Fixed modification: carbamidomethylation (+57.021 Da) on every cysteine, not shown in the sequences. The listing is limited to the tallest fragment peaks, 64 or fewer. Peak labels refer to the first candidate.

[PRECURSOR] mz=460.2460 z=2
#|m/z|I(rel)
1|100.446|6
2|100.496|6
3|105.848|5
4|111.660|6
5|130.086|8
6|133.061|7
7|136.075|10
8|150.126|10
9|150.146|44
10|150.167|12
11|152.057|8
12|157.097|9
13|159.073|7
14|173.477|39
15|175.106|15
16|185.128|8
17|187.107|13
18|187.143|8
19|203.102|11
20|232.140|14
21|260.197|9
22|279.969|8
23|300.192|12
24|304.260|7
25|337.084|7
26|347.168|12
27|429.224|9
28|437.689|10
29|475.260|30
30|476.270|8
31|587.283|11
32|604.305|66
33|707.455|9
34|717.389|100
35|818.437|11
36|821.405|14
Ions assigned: 475.260: y4, 604.305: y5, 717.389: y6, 818.437: y7, 203.102: b2, 587.283: y5-NH3, 175.106: a2, 187.107: int(SV)
Peptide: TTLENSVR 98%
Mods: none
Bonds covered: 4 of 7
Protein: asparagine synthase (glutamine-hydrolyzing) (asn1, B6K745)
Residues: 216-223
Taxon: Schizosaccharomyces japonicus
Observed mass: 918.477 Da
Stretches of unproven order: N5-R8

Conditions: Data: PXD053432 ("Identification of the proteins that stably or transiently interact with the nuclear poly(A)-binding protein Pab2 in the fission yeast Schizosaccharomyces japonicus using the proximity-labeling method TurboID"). The sample was obtained from Schizosaccharomyces japonicus. The sample: material: vegetative cells; genotype: Pab2-TurboID fusion; treatment: bait: Pab2-TurboID proximity labeling; extract: streptavidin enrichment of biotinylated proteins. Cleavage enzyme: trypsin. Data were collected with HCD fragmentation on Orbitrap Fusion.